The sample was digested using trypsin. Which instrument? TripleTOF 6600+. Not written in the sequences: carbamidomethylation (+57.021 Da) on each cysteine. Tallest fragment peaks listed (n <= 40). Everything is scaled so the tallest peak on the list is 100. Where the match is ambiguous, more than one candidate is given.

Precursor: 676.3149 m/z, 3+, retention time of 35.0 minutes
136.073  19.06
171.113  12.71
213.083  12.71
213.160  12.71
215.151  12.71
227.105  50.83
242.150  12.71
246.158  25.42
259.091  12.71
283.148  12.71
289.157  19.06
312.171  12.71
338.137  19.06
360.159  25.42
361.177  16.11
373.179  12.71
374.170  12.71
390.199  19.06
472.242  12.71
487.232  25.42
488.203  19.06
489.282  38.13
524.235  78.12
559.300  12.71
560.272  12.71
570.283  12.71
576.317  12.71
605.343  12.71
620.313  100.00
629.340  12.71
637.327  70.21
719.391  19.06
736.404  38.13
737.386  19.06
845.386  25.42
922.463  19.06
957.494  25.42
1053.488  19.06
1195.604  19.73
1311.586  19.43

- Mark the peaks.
  AV internal	171.113
VI internal	213.160
b2-H2O	227.105
y2	246.158
EE internal	259.091
y3	361.177
ELTQ internal	472.242
b4	487.232
b5-H2O	570.283
y5-NH3	620.313
y5	637.327
y6	736.404
b7	845.386
y8	922.463
y9	1053.488
y11	1311.586

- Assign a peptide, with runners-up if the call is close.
  [+42.0106]-TTELTQEEMDAVIYDAR - near certain

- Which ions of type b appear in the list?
  b4 and b7.

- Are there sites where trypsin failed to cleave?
  None.

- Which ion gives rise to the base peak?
  m/z: 620.313 | Ion: y5-NH3 | Description: the last 5 residues (IYDAR), charge 1+ after loss of ammonia

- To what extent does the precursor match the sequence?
  The theoretical m/z is 676.3140, which gives an error of +1.4 ppm.